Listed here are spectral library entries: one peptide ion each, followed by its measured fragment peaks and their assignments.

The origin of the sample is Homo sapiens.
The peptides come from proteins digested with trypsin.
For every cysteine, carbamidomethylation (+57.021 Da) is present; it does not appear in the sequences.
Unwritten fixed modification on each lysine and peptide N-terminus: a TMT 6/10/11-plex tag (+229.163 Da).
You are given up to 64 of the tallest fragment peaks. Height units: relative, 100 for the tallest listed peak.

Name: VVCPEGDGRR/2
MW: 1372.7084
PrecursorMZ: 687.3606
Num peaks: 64
105.0662 7
110.0715 1
112.0874 4 Imm-R-NH3
115.0868 3
116.0711 4
120.0811 1
157.0971 1
173.1496 1
175.1189 63 y1
175.1561 1
185.0916 1
195.1971 1
197.1030 1
213.0329 1
230.1702 36 whole tag
232.1399 8
248.0691 1
293.1726 1
301.2435 21 a1
305.1605 1
314.1523 1
328.2098 2
329.2387 28 b1
371.2146 2 y3-NH3
388.2426 4 y3
399.1514 2 int PEGD
400.3125 2 a2
417.2504 1
428.3073 14 b2
435.2610 2
468.2305 5
497.3255 4
531.3344 4
560.3433 5 a3
573.3446 1
574.3395 10
588.3402 16 b3
591.3645 100
600.3087 2 b9++
609.3099 6
612.2703 2 int PEGDGR
636.2981 1
648.3413 1
657.3414 2
669.8404 2
708.3400 1
795.3704 2
814.4312 6 b5
871.3663 1
942.4390 3
985.4600 2
986.4863 8 b7
1010.4298 1
1027.4664 2 y9-H2O
1042.4943 4
1060.5186 3
1126.5197 5
1139.5573 1
1153.5912 2
1157.5863 2
1181.5924 4 b9-H2O
1199.5835 5 b9
1201.5792 2
1355.7101 4
Est. probability: 0.98

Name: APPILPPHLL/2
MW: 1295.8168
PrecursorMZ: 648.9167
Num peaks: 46
110.0716 51 Imm-H
138.0664 3
166.0617 3
167.1183 3 int PP-CO
183.1497 3 int PI-CO
195.1124 6 int PP
207.1237 11 int PH-CO
211.1443 5 int PI
223.1558 8 int HL-CO
230.1700 19 whole tag
234.1632 1
235.1189 18 int PH
245.1858 1 y2
248.1594 4
251.1504 12 int HL
269.1617 2
273.2117 14 a1
280.2020 4
301.2073 41 b1
304.1769 15
307.2108 1
308.1965 15 int PPI
332.1721 10 int PPH
348.2027 3 int PHL
361.2453 2
382.2440 9 y3
392.2303 3
393.2851 9
398.2607 13 b2
409.7715 1
417.2598 7
421.2810 26 int PPIL
445.2563 10 int LPPH
463.2675 3
467.3192 2 a3
479.2994 6 y4
518.3359 1 int PPILP
558.3424 3
576.3514 25 y5
580.4011 19 a4
607.4102 4
608.3965 76 b4
677.4954 1
693.4866 16 a5
721.4811 100 b5
996.6403 1
Est. probability: 0.99